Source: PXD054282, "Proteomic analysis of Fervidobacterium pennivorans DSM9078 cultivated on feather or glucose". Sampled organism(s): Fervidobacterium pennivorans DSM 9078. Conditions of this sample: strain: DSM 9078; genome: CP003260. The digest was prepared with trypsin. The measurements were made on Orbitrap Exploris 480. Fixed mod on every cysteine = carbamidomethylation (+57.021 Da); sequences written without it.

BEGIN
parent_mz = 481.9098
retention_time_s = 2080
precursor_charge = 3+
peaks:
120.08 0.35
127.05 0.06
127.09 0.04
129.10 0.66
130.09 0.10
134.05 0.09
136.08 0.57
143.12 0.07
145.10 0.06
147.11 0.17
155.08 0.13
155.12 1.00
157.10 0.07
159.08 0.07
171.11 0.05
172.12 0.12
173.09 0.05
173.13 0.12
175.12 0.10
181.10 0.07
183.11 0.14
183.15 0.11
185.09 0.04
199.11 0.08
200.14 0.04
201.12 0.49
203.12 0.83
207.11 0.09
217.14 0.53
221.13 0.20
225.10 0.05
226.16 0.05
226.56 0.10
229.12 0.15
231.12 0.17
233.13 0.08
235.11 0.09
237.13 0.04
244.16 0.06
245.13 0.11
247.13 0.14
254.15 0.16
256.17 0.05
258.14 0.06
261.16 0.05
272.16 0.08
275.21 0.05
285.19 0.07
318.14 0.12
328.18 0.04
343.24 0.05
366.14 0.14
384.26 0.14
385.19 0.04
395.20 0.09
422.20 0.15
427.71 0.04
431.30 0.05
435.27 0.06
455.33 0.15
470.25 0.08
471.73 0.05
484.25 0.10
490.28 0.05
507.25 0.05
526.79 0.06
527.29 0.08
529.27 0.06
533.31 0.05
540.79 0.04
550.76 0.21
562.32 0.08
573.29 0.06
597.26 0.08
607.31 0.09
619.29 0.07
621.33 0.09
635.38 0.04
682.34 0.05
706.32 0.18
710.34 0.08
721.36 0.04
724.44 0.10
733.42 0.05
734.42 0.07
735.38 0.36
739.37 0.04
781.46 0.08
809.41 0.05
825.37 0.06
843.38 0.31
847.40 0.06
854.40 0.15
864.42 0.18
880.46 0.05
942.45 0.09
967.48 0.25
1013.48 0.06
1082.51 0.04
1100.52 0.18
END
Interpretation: VMISAVHSKEDLD
Estimated confidence: almost certain, 99%
Other possibilities: none found
Modified residues: none; Calculated monoisotopic mass: 1442.7075 Da; Intensity explained: 25%; Backbone bonds with an ion: 9 of 12; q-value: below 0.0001; From protein: 8-amino-7-ketopelargonate synthase (Ferpe_1636, H9UDV1); Taxon: Fervidobacterium pennivorans; Precursor neutral mass: 1442.708 Da
Fragment matches: 134.05: y1, 203.12: a2, 229.12: y2-H2O, 231.12: b2, 247.13: y2, 254.15: int(ISA-H2O), 258.14: int(SAV), 272.16: int(ISA), 395.20: int(SAVH), 422.20: y7++, 471.73: y8++, 507.25: y9++, 550.76: y10++, 607.31: y11++, 619.29: y5, 706.32: y6, 825.37: y7-H2O, 843.38: y7, 942.45: y8, 1013.48: y9, 1082.51: y10-H2O, 1100.52: y10